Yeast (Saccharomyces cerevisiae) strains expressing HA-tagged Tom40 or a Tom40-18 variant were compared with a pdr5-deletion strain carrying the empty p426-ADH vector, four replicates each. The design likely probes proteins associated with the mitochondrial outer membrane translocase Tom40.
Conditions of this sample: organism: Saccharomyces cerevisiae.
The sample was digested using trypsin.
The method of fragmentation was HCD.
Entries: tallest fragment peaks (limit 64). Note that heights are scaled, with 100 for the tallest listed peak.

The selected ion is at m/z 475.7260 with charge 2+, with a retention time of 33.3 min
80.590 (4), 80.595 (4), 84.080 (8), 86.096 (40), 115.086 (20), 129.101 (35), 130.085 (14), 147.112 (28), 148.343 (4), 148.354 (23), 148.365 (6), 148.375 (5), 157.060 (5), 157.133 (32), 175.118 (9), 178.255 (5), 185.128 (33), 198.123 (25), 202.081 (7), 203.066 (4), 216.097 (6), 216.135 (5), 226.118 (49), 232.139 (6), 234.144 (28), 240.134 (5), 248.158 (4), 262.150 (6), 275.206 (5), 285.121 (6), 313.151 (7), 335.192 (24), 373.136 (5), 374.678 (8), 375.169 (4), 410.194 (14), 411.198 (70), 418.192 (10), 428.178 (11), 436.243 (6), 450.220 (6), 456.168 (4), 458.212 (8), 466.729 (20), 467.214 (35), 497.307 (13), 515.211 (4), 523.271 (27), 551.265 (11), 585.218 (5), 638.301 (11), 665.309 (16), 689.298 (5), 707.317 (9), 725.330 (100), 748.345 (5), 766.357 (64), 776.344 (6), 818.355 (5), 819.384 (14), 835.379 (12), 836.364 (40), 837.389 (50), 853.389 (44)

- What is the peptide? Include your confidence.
  PQSDSTTSK [near certain]

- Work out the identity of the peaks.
  84.080 -> immonium K-17, 129.101 -> y1-18, 130.085 -> y1-17, 147.112 -> y1, 198.123 -> a2, 203.066 -> int SD, 216.097 -> int QS, 216.135 -> y2-18, 226.118 -> b2, 234.144 -> y2, 313.151 -> b3, 335.192 -> y3, 418.192 -> y8-18^2+, 428.178 -> b4, 436.243 -> y4, 467.214 -> p-17^2+, 515.211 -> b5, 523.271 -> y5, 638.301 -> y6, 707.317 -> y7-18, 725.330 -> y7, 835.379 -> y8-18, 836.364 -> y8-17, 853.389 -> y8

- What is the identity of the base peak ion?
  m/z 725.330 is due to y7, that is, the last 7 residues (SDSTTSK), charge 1+.